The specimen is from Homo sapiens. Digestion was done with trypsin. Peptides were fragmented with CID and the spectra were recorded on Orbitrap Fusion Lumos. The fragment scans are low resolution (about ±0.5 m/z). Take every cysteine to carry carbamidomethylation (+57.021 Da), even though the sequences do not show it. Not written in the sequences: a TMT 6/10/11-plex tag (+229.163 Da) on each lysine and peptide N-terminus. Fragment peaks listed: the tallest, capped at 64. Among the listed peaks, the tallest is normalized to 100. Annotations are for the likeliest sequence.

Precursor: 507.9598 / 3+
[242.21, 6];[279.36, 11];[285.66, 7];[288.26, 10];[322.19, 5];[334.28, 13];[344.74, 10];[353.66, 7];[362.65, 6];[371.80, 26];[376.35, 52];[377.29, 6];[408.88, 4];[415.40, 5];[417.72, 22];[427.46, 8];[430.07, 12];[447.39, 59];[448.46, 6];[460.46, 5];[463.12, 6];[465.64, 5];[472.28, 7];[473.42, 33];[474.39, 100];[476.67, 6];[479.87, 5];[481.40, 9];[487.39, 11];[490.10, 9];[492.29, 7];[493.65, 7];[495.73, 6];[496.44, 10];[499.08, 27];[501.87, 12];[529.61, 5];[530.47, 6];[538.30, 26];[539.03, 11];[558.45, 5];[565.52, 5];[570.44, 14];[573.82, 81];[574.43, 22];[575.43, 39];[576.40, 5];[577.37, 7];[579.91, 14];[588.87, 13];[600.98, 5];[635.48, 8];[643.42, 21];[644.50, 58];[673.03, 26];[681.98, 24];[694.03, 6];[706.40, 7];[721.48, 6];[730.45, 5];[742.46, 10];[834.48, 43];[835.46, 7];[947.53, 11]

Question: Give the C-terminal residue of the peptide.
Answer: K, that is, lysine.

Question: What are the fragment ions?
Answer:
b6++	474.39
b8++	573.82
y2	447.39
y1	376.35
b5	834.48
y3	575.43
y6++	473.42
b7++	538.30
b5++	417.72
b6	947.53
y4++ or b4-H2O++	344.74
y3++	288.26
b4	706.40
b3	577.37
b5 isotope	835.46
y1 isotope	377.29
y2 isotope	448.46
y3 isotope	576.40
y3-NH3	558.45

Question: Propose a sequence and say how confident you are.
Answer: EAFEQLQAK (0.99)